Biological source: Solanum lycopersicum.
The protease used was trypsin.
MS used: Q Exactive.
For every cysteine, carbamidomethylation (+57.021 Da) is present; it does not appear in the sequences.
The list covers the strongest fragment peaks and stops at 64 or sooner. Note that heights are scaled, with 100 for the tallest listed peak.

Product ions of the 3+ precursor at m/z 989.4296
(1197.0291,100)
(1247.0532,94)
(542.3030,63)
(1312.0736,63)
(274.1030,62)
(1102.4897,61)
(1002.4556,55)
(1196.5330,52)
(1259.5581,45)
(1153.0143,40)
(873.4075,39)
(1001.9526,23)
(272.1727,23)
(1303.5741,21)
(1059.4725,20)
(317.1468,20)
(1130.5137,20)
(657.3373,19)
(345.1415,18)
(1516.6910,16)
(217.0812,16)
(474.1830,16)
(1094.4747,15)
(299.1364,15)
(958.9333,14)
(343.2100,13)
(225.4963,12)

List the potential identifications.
TDGAETSTSNSQAAEEKEEQSEDAGAAPR (prob. 0.98)

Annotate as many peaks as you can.
b2 at 217.0812, y2 at 272.1727, b3 at 274.1030, a4 at 317.1468, y3 at 343.2100, b4 at 345.1415, b5 at 474.1830, y6 at 542.3030, y7 at 657.3373, y9 at 873.4075, y19^2+ at 1001.9526, y21^2+ at 1102.4897, y11 at 1130.5137, y22^2+ at 1153.0143, y23^2+ at 1196.5330, y23^2+ isotope at 1197.0291, y24^2+ at 1247.0532, y12 at 1259.5581, y14 at 1516.6910

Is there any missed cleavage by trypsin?
The peptide has 1, after K17.

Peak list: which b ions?
b2, b3, b4 and b5.